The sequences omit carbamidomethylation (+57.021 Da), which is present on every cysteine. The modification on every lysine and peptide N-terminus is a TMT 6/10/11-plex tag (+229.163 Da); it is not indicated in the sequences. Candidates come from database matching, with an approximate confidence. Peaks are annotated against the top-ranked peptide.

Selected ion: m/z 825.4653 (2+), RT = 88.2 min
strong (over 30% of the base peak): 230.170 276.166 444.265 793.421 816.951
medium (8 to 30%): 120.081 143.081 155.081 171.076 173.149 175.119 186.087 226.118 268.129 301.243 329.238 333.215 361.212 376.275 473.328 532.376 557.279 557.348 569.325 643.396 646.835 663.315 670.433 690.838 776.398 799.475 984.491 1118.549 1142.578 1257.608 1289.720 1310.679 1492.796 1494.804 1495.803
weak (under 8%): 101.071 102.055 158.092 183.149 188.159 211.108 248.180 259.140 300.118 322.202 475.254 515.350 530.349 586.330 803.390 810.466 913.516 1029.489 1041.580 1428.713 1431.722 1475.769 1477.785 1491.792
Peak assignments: y(1) +K (376.275), y(2) +R (532.376), y(9) (1289.720), b(1) +M (361.212), b(2) +N (475.254), b(4) +GM (663.315), b(5) +L (776.398), b(8) +LND (1118.549), y(2)-17 (515.350), a(1) (333.215), prec-17(2+) (816.951), cleaved tag (230.170)
Ranking:
  MNGMLLNDRK 99%
Mods: only the fixed ones
Elemental formula: C64[13C]8H126N18[15N]2O19S2
Error: +0.1 ppm
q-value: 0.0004
Precursor neutral mass: 1648.916 Da
Residues the ladder does not order: G3-M4, L6-D8
Another precursor seems to contribute: VDILENQAM[Oxidation]DTR, charge 2, m/z 825.42; its peaks: y(1) (175.119), y(2) (276.166), b(2) (444.265), b(3) (557.348), b(4) (670.433), b(5) (799.475), b(6) (913.516), b(7) (1041.580)

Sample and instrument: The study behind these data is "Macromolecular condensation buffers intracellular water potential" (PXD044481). The sample originates from Mus musculus. The sample: material: primary lung fibroblasts; tmt channels: control, hypoosmotic, hyperosmotic, low temperature, high temperature (duplicates) mixed in one run. Digestion was done with trypsin. Spectra were acquired by HCD fragmentation; the instrument was Q Exactive.